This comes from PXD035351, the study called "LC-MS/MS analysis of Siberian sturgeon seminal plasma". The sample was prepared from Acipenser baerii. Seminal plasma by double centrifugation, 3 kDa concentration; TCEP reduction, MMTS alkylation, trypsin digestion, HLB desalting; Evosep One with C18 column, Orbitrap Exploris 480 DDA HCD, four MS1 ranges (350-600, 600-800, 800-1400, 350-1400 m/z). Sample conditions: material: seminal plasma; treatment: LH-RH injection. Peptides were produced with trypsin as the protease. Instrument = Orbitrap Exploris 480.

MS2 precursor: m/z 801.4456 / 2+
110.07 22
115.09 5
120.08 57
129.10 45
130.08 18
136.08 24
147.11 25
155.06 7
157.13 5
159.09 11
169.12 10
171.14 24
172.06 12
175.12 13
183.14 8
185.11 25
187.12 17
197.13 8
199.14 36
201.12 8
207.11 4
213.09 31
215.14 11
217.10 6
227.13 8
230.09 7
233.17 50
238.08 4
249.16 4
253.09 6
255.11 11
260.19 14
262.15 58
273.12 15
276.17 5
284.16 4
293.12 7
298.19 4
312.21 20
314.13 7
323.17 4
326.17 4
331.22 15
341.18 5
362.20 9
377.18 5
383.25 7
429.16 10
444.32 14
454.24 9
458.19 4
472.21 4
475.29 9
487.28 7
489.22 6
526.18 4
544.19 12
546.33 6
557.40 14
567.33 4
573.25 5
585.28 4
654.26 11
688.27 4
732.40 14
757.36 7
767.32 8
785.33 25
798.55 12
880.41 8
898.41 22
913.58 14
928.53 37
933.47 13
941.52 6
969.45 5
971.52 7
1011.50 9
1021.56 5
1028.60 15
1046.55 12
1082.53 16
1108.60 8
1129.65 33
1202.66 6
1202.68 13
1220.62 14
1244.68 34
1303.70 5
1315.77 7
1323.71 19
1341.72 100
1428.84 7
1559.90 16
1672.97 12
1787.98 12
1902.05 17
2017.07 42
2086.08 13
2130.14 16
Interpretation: FIPDTDDQIILALK
P(correct): 99%
PTMs: none
Elemental formula: C74H120N16O23
Theoretical neutral mass: 1600.8712 Da
Error: +3.4 ppm
Explained intensity: 30%
Bonds covered: 10 of 13
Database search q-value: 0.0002
Neutral mass: 1600.877 Da
Order not shown by the fragments: F1-I2, Q8-I9, L11-A12
Ion assignments: 147.11 [y1+] | 260.19 [y2+] | 444.32 [y4+] | 557.40 [y5+] | 798.55 [y7+] | 913.58 [y8+] | 1028.60 [y9+] | 1129.65 [y10+] | 1244.68 [y11+] | 1341.72 [y12+] | 1323.71 [y12-H2O+] | 233.17 [a2+] | 326.17 [int. IPD] | 429.16 [int. PDTD] | 472.21 [int. DDQI] | 544.19 [int. PDTDD] | 120.08 [Imm-F]